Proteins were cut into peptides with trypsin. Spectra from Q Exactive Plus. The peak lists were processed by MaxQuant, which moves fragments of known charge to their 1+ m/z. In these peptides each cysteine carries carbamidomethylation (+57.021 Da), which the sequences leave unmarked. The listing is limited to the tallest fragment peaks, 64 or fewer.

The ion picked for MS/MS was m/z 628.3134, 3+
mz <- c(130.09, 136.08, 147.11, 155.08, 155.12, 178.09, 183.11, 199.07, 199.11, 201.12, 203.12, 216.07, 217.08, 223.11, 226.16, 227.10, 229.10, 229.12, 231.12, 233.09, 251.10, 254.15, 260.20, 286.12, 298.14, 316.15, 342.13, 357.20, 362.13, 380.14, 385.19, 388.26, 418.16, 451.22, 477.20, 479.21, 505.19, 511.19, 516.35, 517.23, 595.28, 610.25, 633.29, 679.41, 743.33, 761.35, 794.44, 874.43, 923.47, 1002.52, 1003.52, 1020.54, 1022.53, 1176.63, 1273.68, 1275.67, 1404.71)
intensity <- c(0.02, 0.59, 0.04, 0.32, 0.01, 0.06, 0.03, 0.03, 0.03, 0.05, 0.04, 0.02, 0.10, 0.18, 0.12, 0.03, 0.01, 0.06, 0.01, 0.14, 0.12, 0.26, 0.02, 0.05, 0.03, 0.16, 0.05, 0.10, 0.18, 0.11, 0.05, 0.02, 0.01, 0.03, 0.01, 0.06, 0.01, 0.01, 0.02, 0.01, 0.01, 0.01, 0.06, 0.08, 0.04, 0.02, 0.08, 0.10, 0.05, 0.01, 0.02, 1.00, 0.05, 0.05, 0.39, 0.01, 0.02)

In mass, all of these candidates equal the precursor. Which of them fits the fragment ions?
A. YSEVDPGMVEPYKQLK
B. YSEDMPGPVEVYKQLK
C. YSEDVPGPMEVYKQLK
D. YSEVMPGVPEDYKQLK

YSEVMPGVPEDYKQLK (D). Series b and y, matched ions: 9 for A, 7 for B, 7 for C and 14 for D.

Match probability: 99%
Interpreted peaks:
ion	m/z
y1	147.11
y2	260.20
y3	388.26
y4	516.35
y5	679.41
y6	794.44
y8	1020.54
y10	1176.63
y11	1273.68
y12	1404.71
b2	251.10
b3	380.14
b4	479.21
b5	610.25
y1-NH3	130.09
y8-H2O	1002.52
y8-NH3	1003.52
b2-H2O	233.09
b3-H2O	362.13
a2	223.11
a4	451.22
int(PG)	155.08
int(SE-H2O)	199.07
int(PE-CO)	199.11
int(EV-CO)	201.12
int(VM-CO)	203.12
int(SE)	217.08
int(PE)	227.10
int(MP)	229.10
int(EV)	229.12
int(VM)	231.12
int(PGV)	254.15
int(MPG)	286.12
int(SEV-H2O)	298.14
int(SEV)	316.15
int(PED)	342.13
int(VMPG)	385.19
int(PEDY)	505.19
int(PGVPED)	595.28
int(PEDYK)	633.29
int(PEDYKQ)	761.35
imm Y	136.08